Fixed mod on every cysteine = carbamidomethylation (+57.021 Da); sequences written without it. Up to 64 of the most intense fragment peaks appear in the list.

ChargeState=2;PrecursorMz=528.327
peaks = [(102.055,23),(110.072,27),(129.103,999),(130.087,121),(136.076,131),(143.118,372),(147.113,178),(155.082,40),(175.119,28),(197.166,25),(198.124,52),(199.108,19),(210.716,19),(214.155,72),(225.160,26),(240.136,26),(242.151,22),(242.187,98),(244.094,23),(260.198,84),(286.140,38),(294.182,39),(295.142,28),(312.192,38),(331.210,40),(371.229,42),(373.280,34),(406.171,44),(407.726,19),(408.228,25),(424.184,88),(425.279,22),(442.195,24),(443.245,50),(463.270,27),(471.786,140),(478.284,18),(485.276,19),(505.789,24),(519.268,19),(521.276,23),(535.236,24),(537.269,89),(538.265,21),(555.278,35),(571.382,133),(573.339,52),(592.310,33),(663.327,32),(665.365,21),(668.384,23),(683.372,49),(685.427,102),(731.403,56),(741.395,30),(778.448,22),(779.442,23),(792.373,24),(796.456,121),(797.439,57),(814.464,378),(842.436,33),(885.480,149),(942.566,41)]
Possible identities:
1. LKENPTIIK 99%
Chemical formula: C48H86N12O14 | Calculated monoisotopic mass: 1054.6386 Da | Explained intensity: 60% | Bonds covered: 7 of 8 | Species: Clostridioides difficile | Measured neutral mass: 1054.639 Da | Order taken from the database: P5-T6
Peak annotations:
147.11  y1 +K
260.20  y2 +I
373.28  y3 +I
571.38  y5 +PT
685.43  y6 +N
814.46  y7 +E
942.57  y8 +K
471.79  y8^2
242.19  b2 +LK
371.23  b3 +E
485.28  b4 +N
683.37  b6 +PT
796.46  b7 +I
129.10  y1-H2O
130.09  y1-NH3
797.44  y7-NH3
463.27  y8-NH3^2
225.16  b2-NH3
665.37  b6-H2O
778.45  b7-H2O
294.18  internal PTI-H2O
312.19  internal PTI
425.28  internal PTII
442.20  internal ENPT
102.06  immonium E

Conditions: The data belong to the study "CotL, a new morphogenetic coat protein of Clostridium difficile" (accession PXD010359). The sample comes from Clostridioides difficile 630. Protein digestion was performed with trypsin. The mass spectrometer used was Q Exactive HF, with HCD as the fragmentation method.